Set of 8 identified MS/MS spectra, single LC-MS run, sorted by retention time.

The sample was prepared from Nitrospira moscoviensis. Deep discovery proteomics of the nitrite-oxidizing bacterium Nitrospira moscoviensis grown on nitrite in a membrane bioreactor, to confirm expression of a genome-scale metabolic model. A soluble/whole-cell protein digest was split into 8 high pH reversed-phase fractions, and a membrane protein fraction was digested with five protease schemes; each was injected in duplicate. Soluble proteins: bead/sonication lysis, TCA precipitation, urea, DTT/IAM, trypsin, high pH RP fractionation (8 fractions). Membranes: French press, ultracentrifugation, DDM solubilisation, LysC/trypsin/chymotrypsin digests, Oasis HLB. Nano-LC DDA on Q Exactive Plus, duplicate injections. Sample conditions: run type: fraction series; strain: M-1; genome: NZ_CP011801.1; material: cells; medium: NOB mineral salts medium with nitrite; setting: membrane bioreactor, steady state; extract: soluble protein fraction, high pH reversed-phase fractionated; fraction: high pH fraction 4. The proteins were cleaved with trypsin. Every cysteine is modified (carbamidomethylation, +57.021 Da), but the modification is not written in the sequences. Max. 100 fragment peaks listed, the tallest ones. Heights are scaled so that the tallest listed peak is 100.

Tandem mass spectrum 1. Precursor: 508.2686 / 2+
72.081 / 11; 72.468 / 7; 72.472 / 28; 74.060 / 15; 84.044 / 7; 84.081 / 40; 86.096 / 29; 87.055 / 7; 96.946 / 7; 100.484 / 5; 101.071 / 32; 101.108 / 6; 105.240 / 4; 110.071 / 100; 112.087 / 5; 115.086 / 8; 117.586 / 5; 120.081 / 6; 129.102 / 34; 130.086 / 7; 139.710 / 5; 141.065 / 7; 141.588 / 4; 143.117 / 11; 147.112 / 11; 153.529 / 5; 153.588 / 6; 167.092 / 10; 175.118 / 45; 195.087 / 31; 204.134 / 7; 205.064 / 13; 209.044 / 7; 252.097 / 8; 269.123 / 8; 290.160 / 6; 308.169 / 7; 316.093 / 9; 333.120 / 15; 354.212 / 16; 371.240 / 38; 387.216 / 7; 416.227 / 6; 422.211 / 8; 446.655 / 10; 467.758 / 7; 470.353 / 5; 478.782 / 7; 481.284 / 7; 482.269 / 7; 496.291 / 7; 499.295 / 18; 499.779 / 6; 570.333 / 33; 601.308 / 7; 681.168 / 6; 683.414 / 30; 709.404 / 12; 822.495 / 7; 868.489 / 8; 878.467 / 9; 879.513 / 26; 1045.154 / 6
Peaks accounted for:
imm(V)	72.081
imm(Q-NH3)	84.044
imm(L/I)	86.096
imm(Q)	101.071
imm(R-NH3)	112.087
b2-CH4SO	141.065
y1	175.118
b2	205.064
b3-CH4SO	269.123
b3-NH3	316.093
b3	333.120
y3-NH3	354.212
y3	371.240
y4-H2O	481.284
y4-NH3	482.269
y4	499.295
y5	570.333
y6	683.414
y8	868.489
Proposed peptide: M[Oxidation]GQLAQPVR
Confidence: confident
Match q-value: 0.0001

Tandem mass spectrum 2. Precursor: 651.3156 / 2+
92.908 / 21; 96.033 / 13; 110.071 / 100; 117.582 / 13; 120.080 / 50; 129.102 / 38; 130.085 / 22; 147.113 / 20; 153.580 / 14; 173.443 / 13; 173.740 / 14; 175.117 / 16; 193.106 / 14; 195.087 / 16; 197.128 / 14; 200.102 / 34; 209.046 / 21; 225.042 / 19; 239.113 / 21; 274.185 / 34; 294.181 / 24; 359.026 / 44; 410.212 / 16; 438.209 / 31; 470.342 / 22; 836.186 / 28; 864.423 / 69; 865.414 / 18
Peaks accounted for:
imm(H)	110.071
imm(F)	120.080
y1-H2O	129.102
y1-NH3	130.085
y1	147.113
PV internal	197.128
b2	200.102
TH internal	239.113
y2	294.181
a4	410.212
b4	438.209
y7	864.423
Proposed peptide: AQTHPVEMNFK
Confidence: fairly confident
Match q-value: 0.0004

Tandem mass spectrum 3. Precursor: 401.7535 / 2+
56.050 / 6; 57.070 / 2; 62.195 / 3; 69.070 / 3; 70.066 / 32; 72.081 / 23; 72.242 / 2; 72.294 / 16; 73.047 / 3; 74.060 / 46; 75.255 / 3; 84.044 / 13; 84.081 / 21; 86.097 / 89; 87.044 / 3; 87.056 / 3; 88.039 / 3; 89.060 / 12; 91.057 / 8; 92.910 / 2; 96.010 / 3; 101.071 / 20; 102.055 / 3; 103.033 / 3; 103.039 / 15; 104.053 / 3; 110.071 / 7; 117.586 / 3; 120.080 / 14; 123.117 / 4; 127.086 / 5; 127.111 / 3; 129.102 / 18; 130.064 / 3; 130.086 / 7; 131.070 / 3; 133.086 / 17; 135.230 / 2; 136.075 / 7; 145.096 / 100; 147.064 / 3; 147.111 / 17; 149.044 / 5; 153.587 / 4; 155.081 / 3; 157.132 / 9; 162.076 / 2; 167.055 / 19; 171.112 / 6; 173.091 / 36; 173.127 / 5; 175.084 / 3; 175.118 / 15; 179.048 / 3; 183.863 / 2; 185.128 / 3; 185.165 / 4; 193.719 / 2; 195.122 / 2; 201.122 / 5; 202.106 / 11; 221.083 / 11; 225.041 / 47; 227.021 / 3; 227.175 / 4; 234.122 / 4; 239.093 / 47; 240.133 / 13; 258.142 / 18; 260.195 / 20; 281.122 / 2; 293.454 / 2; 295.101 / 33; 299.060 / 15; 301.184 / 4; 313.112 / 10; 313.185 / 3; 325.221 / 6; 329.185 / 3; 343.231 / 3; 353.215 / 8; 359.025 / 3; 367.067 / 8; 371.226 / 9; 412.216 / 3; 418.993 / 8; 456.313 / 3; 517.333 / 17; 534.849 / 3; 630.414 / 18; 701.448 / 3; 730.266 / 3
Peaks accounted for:
a1	74.060
imm(K-NH3)	84.081
imm(L/I)	86.097
y1-H2O	129.102
y1-NH3	130.086
a2	145.096
y1	147.111
b2-H2O	155.081
b2	173.091
LGS-H2O internal	240.133
LGS internal	258.142
y2	260.195
LGSI internal	371.226
b5-H2O	412.216
y5	517.333
y6	630.414
y7	701.448
Proposed peptide: TALGSILK
Confidence: confident
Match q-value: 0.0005

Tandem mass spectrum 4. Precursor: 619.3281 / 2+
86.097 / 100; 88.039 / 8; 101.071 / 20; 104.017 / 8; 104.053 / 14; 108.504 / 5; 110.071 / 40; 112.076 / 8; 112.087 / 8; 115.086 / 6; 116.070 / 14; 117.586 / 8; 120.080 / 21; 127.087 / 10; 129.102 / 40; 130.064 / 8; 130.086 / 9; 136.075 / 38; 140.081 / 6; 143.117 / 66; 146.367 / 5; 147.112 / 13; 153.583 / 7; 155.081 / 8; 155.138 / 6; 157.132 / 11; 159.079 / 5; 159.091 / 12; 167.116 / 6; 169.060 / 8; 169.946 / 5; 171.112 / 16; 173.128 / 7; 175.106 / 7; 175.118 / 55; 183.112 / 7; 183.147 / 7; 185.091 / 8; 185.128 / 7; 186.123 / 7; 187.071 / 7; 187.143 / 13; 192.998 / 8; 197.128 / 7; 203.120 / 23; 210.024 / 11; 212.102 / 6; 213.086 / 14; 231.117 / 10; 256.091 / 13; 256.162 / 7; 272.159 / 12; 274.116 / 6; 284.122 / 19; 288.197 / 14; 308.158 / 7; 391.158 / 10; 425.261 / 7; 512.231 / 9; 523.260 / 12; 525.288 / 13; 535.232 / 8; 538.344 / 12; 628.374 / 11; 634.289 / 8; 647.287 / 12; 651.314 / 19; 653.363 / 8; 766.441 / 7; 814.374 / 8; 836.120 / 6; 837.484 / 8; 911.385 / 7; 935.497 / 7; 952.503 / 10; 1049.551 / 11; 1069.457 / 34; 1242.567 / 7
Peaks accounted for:
imm(L/I)	86.097
imm(D)	88.039
imm(H)	110.071
imm(R-NH3)	112.087
y1	175.118
PDA internal	284.122
y3	425.261
PDAID internal	512.231
b10-H2O 2+	523.260
y9 2+	525.288
y4	538.344
y5	653.363
y7	837.484
y8-NH3	935.497
y8	952.503
Proposed peptide: STPDAIDLLHR
Confidence: confident
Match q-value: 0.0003

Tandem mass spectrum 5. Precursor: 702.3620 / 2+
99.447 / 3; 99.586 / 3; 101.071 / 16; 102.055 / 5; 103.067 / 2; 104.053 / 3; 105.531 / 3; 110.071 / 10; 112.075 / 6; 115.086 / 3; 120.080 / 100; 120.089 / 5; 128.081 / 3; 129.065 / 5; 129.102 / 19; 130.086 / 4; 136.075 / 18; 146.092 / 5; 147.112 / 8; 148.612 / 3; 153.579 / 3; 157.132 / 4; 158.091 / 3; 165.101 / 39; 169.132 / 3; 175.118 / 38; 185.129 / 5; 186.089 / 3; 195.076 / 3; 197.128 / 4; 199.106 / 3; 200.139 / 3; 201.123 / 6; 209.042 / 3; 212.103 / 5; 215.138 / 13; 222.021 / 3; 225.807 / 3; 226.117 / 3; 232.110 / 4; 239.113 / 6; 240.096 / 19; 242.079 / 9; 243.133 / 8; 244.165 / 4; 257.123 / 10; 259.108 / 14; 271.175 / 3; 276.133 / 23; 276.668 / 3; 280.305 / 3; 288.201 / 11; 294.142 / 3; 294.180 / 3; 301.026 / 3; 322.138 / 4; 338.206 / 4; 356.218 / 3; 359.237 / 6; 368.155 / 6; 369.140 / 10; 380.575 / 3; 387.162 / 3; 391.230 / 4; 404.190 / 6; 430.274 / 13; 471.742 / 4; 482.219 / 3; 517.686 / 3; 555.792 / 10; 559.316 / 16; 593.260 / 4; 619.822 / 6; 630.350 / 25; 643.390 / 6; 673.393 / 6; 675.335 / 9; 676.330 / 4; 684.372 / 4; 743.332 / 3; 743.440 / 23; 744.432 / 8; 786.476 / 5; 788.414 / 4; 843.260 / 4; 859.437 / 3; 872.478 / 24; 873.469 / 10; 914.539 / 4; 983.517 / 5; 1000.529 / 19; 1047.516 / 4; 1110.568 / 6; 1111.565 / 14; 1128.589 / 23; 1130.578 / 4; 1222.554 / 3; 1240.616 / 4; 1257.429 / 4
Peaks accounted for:
imm(Q)	101.071
imm(E)	102.055
imm(F)	120.080
LA-CO internal	157.132
y1-NH3	158.091
y1	175.118
LA internal	185.129
EL-CO internal	215.138
EL internal	243.133
QQ internal	257.123
b2-NH3	259.108
y2-NH3	271.175
b2	276.133
y2	288.201
y3	359.237
b3-NH3	387.162
b3	404.190
y4	430.274
y10-H2O 2+	555.792
y5	559.316
y11-H2O 2+	619.822
y6	630.350
y7	743.440
y8	872.478
y9-NH3	983.517
y9	1000.529
y10-NH3	1111.565
y10	1128.589
Proposed peptide: FQQQELAEAALR
Confidence: confident
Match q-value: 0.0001

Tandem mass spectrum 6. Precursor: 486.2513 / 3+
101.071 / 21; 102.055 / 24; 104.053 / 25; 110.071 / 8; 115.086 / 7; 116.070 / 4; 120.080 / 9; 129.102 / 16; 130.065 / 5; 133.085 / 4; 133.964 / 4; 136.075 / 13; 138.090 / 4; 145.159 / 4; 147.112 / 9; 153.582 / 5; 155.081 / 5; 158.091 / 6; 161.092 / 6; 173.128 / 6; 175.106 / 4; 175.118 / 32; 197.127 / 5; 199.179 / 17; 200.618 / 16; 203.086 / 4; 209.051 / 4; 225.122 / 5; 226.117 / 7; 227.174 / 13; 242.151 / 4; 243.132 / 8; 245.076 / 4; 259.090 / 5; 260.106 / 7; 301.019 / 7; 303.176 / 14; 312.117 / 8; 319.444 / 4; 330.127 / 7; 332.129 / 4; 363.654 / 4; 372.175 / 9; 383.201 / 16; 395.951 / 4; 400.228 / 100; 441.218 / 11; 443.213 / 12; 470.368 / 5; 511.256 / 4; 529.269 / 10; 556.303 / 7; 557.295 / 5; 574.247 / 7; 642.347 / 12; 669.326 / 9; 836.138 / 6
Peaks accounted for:
imm(Q)	101.071
imm(E)	102.055
imm(M)	104.053
PG internal	155.081
y1-NH3	158.091
y1	175.118
a2	199.179
y4 2+	200.618
AM internal	203.086
LE-H2O internal	225.122
PGA internal	226.117
b2	227.174
QL internal	242.151
LE internal	243.132
EE internal	259.090
MQ internal	260.106
y3	303.176
EEA-H2O internal	312.117
EEA internal	330.127
EAM internal	332.129
LEE internal	372.175
y4-NH3	383.201
y4	400.228
LEEA internal	443.213
y5-H2O	511.256
y5	529.269
y6	642.347
b6-H2O	669.326
Proposed peptide: ILEEAMQLEPGAR
Confidence: confident
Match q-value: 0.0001

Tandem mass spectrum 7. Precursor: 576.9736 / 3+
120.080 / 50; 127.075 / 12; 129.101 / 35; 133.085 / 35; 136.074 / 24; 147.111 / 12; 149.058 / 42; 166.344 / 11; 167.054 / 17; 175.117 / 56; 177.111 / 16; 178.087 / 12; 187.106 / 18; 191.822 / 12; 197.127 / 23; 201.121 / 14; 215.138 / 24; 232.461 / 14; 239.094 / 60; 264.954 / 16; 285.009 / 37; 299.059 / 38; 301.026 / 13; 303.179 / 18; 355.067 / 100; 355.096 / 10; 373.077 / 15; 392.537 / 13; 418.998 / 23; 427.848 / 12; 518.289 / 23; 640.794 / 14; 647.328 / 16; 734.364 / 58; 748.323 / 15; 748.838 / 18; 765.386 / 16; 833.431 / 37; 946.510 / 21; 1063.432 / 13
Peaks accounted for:
y1	175.117
a2	215.138
y4	518.289
y5	647.328
y6	734.364
b8-H2O	765.386
y7	833.431
y8	946.510
Proposed peptide: ELAGVNQALVSEITER
Confidence: fairly confident
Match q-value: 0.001

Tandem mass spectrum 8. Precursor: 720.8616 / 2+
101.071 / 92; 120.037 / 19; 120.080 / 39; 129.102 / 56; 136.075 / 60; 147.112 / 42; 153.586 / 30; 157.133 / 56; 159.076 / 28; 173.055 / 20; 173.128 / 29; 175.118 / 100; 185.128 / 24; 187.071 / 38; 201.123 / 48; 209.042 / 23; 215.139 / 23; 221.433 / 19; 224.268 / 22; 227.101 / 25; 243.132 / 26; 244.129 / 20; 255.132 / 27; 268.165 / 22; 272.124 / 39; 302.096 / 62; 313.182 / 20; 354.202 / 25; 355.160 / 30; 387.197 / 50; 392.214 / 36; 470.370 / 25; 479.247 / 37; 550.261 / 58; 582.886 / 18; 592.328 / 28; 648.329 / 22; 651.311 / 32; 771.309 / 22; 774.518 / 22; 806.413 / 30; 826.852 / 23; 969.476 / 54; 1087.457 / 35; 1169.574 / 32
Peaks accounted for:
y1-H2O	129.102
imm(Y)	136.075
y1	147.112
b2	173.055
a3	244.129
b3	272.124
y4	392.214
y5	479.247
y6	592.328
y8	806.413
y9	969.476
Proposed peptide: DGVSLYDVISSTGK
Confidence: confident
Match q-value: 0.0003